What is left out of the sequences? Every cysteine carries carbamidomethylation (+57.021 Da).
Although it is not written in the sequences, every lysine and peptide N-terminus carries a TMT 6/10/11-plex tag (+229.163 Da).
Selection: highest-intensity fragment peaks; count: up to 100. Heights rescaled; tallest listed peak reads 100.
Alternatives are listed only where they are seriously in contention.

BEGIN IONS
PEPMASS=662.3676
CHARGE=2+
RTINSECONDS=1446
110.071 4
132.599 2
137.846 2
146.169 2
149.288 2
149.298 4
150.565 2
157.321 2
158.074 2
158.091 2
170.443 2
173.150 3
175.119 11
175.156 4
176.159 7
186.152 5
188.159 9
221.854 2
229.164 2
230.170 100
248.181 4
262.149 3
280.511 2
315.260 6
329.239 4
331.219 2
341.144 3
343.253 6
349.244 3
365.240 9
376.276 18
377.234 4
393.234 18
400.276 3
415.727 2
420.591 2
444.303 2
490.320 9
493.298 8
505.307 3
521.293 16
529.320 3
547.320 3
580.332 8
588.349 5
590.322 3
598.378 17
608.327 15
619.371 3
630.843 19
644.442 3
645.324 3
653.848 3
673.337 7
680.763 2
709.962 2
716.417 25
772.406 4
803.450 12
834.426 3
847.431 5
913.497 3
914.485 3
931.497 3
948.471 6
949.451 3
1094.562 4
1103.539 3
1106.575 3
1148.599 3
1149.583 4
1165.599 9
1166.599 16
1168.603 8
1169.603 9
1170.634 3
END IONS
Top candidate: YQSPENK
Confidence in the match: very high
Modifications: only the fixed ones | Elemental formula: C53[13C]8H96N12[15N]2O18 | Share of listed intensity explained: 51% | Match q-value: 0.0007 | Precursor neutral mass: 1322.721 Da | Order taken from the database: none
Labelled peaks: 230.17 intact tag | 341.14 int(PEN) | 365.24 a1 | 376.28 y1 | 393.23 b1 | 490.32 y2 | 493.30 a2 | 521.29 b2 | 580.33 a3 | 590.32 b3-H2O | 608.33 b3 | 619.37 y3 | 653.85 precursor-NH3++ | 716.42 y4 | 803.45 y5 | 834.43 b5 | 913.50 y6-H2O | 914.49 y6-NH3 | 931.50 y6 | 948.47 b6

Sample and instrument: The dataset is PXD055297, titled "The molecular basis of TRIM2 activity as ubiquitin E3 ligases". Species listed for the study: Homo sapiens and Mus musculus. The sample: method: TMT isobaric labelling, high pH reversed-phase fractionation, nanoLC-MS/MS DDA; fraction: fraction 10. The protease used was trypsin. Spectra were acquired by HCD fragmentation.